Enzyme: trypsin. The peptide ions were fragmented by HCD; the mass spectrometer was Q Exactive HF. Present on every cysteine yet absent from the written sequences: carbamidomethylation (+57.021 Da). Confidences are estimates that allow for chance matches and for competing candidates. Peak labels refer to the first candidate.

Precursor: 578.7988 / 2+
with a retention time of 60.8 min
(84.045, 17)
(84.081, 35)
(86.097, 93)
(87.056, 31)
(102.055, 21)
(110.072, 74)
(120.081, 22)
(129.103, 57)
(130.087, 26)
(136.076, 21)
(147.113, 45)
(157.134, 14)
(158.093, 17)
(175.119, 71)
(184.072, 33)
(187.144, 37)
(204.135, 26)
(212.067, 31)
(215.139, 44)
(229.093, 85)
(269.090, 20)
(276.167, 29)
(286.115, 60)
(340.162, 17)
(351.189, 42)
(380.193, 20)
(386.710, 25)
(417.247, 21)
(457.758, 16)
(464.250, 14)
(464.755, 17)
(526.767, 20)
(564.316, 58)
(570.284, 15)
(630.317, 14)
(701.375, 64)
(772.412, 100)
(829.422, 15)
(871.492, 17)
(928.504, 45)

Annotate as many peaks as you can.
175.119 -> y1, 417.247 -> y3, 564.316 -> y4, 701.375 -> y5, 351.189 -> y5 2+, 772.412 -> y6, 386.710 -> y6 2+, 928.504 -> y8, 464.755 -> y8 2+, 229.093 -> b2, 286.115 -> b3, 158.093 -> y1-NH3, 212.067 -> b2-NH3, 269.090 -> b3-NH3, 87.056 -> a1, 570.284 -> parent-NH3 2+, 84.045 -> E-H2O immonium, 86.097 -> L/I immonium, 102.055 -> E immonium, 110.072 -> H immonium, 120.081 -> F immonium

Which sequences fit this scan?
NNGVAHFLER - firm, 99%

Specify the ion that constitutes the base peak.
m/z 772.412 is y6: the last 6 residues (AHFLER), charge 1+.